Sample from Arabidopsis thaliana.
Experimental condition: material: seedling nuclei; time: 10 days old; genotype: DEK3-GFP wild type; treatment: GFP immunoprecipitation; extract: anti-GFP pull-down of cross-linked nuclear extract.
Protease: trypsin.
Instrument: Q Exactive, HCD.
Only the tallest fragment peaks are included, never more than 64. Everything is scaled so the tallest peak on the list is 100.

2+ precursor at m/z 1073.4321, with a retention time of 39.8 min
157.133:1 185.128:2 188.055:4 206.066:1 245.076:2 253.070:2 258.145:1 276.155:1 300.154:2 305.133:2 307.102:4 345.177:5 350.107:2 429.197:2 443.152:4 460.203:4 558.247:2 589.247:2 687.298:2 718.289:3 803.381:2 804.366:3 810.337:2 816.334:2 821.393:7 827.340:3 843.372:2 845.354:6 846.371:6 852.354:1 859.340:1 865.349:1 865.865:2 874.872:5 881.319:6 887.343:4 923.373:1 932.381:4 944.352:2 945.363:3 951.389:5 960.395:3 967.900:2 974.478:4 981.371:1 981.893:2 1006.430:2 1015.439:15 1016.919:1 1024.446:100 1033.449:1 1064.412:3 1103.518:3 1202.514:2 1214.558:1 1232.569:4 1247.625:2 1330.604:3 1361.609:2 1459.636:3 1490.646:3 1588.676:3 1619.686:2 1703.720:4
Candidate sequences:
- LADEEEEEEKKEEDS(+79.97)EK 99%
Chemical formula: C83H133N20O44P; Calculated mass: 2144.8522 Da; Mass error: -1.2 ppm; Share of listed intensity explained: 71%; Cleavages seen: 12 of 16; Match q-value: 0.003; Neutral mass: 2144.850 Da; Residues the ladder does not order: L1-A2, E9-K10, E16-K17
Assignments:
276.155,y(2)
443.152,y(3)
944.352,y(7)
859.340,y(13) 2+
981.371,y(15) 2+
185.128,b(2)
300.154,b(3)
429.197,b(4)
558.247,b(5)
816.334,b(7)
945.363,b(8)
1202.514,b(10)
1330.604,b(11)
1459.636,b(12)
1588.676,b(13)
1703.720,b(14)
852.354,b(14) 2+
258.145,y(2)-H2O
345.177,y(3)-H3PO4
460.203,y(4)-H3PO4
589.247,y(5)-H3PO4
718.289,y(6)-H3PO4
846.371,y(7)-H3PO4
974.478,y(8)-H3PO4
1103.518,y(9)-H3PO4
1232.569,y(10)-H3PO4
1361.609,y(11)-H3PO4
1490.646,y(12)-H3PO4
1619.686,y(13)-H3PO4
810.337,y(13)-H3PO4 2+
874.872,y(14)-H3PO4 2+
932.381,y(15)-H3PO4 2+
967.900,y(16)-H3PO4 2+
951.389,b(16)-H3PO4 2+
157.133,a(2)
1024.446,parent-H3PO4 2+
1064.412,parent-H2O 2+
245.076,int(DE)